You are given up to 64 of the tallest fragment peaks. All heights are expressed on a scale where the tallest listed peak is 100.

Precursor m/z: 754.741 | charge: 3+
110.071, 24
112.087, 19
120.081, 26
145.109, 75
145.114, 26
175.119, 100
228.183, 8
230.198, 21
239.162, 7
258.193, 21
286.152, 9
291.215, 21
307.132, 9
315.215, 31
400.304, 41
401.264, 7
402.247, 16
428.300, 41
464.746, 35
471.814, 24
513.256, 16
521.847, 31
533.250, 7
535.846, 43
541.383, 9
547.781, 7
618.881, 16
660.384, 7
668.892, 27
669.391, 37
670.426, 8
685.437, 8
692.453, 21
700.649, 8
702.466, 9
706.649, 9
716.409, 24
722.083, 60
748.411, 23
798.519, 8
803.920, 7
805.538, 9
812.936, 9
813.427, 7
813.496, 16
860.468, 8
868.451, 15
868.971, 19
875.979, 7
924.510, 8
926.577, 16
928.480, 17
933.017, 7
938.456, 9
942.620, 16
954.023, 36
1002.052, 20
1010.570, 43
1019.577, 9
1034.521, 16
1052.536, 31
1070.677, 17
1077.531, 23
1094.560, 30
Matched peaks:
112.087: immonium R-NH3
145.109: tag ion
175.119: y(1)
230.198: a(1)
258.193: b(1)
286.152: y(2)-H2O
315.215: b(2)
400.304: a(3)
401.264: int(K(itraq4)Q)
402.247: int(EK(itraq4))
428.300: b(3)
464.746: y(7)^2+
471.814: b(6)^2+
535.846: b(7)^2+
541.383: b(4)
547.781: y(9)-H3PO4^2+
618.881: b(9)-H3PO4^2+
670.426: b(5)
722.083: precursor-H3PO4^3+
813.427: y(6)-H2O
868.971: y(13)-H3PO4^2+
928.480: y(7)
942.620: b(6)
954.023: y(15)-H3PO4^2+
1070.677: b(7)
1094.560: y(9)-H3PO4
Top hit: (itraq4)-LGIIEK(itraq4)QPS(ph)PEELRER
Est. probability: 99%
Close rivals: none
Chemical formula: C90[13C]6H165N26[15N]2O32P
Calculated monoisotopic mass: 2261.2024 Da
Intensity explained: 54%
Species: Mus musculus
Neutral mass: 2261.201 Da

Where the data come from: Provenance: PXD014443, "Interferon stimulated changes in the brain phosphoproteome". Material from Mus musculus was analysed. The study asks how type I interferon (IFN-α) changes protein phosphorylation in the brain. Primary mouse microglia and astrocytes were treated with IFN-α for 0, 5, 15 and 30 min, and cerebella of transgenic GIFN39 mice with brain-targeted IFN-α production were compared with wild-type mice. Conditions were multiplexed with isobaric labels, and peptides were split into phospho-enriched and non-phosphorylated populations with HILIC fractionation. Urea/thiourea lysis, reduction/alkylation, trypsin digestion, 4-plex iTRAQ labelling, phosphopeptide enrichment into single, multi and non-phosphorylated pools, offline HILIC fractionation (10 fractions), DDA on Q Exactive Plus. Sample details: material: primary astrocytes; extract: singly phosphorylated peptides; fraction: 2. The proteins had been digested by trypsin.